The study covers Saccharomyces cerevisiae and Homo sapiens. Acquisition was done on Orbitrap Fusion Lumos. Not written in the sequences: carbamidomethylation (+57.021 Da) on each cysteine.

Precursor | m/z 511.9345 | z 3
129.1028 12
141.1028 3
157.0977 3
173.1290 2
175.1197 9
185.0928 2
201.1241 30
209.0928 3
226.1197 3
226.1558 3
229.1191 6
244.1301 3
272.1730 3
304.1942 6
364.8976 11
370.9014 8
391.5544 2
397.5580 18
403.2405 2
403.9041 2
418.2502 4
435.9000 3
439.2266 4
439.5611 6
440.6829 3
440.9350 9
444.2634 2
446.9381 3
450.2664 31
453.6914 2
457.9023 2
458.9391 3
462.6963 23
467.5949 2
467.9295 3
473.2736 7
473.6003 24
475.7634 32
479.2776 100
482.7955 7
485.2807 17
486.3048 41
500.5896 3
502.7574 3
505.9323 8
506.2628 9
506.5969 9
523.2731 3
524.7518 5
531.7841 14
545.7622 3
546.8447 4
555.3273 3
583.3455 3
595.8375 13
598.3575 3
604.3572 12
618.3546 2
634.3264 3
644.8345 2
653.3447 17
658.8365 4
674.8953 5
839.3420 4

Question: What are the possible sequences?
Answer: {"DLDKPRRS(+79.97)PTLR": "99%"}

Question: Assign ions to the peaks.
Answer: 175.1197 [y1], 201.1241 [a2], 226.1558 [internal-KP], 229.1191 [b2], 244.1301 [internal-DK], 397.5580 [y9(3+)], 435.9000 [y10(3+)], 473.6003 [y11(3+)], 475.7634 [b8-H3PO4(2+)], 479.2776 [precursor-H3PO4(3+)], 482.7955 [y8-H3PO4(2+)], 486.3048 [y4], 505.9323 [precursor-H2O(3+)], 506.2628 [precursor-NH3(3+)], 506.5969 [precursor-NH3(3+) isotope], 523.2731 [y8-NH3(2+)], 524.7518 [b8(2+)], 531.7841 [y8(2+)], 546.8447 [y9-H3PO4(2+)], 555.3273 [y5-H3PO4], 595.8375 [y9(2+)], 604.3572 [y10-H3PO4(2+)], 644.8345 [y10-NH3(2+)], 653.3447 [y10(2+)]